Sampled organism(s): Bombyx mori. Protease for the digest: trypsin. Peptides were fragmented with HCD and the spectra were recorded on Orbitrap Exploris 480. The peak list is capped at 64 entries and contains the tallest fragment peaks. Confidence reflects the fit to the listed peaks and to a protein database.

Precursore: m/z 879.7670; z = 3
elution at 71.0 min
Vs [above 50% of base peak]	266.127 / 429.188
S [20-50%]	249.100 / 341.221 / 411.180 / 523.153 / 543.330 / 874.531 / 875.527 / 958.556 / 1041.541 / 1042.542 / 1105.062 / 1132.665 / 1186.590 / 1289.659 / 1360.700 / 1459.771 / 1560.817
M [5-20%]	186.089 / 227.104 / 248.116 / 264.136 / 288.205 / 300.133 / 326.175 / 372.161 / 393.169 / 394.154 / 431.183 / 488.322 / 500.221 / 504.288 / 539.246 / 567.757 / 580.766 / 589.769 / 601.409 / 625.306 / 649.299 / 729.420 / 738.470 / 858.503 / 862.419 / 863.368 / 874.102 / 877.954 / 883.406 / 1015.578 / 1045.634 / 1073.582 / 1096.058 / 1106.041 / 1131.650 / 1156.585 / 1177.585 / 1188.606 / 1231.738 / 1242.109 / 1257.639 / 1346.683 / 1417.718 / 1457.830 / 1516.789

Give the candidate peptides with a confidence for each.
HQYPVEEH(+57.02)TVATDDGYHLTVLR, 90%

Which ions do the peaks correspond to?
288.21 = y2, 488.32 = y4, 601.41 = y5, 738.47 = y6, 958.56 = y8, 1073.58 = y9, 1188.61 = y10, 1289.66 = y11, 1360.70 = y12, 1459.77 = y13, 1560.82 = y14, 877.95 = y15^2, 1105.06 = y19^2, 1186.59 = y20^2, 266.13 = b2, 429.19 = b3, 625.31 = b5, 883.41 = b7, 539.25 = b8^2, 589.77 = b9^2, 1096.06 = y19-H2O^2, 1177.59 = y20-H2O^2, 1242.11 = y21-NH3^2, 248.12 = b2-H2O, 249.10 = b2-NH3, 411.18 = b3-H2O, 580.77 = b9-H2O^2, 874.10 = prec-NH3^3, 326.18 = int(PVE), 649.30 = int(PVEEH(+57.02))

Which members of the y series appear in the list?
y2, y4, y5, y6, y8, y9, y10, y11, y12, y13, y14, y15, y19 and y20.

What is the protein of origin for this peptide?
Egg-specific protein (693022, Q17219), residues 199 to 220.